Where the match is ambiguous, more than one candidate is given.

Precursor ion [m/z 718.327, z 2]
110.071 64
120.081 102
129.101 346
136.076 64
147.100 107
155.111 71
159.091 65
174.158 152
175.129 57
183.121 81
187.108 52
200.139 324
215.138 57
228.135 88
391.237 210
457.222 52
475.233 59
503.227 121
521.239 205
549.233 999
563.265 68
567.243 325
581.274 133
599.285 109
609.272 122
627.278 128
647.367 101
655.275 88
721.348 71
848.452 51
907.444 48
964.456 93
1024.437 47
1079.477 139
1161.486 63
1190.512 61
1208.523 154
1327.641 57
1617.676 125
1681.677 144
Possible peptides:
#1 NLEDGWNTDPFK: 0.99
Chemical formula: C64H90N16O22; Calculated mass: 1434.6416 Da; Share of listed intensity explained: 31%; Cleavages seen: 6 of 11; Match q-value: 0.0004; Observed mass: 1434.639 Da; Specificity: one end was not made by the enzyme; Order taken from the database: N1-L2, N7-D9, P10-K12
Marked peaks:
120.081: imm F
129.101: y1-H2O
159.091: imm W
200.139: a2
228.135: b2
391.237: y3
721.348: y6
907.444: y7
964.456: y8
1079.477: y9
1190.512: y10-H2O
1208.523: y10

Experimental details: The protease here was trypsin.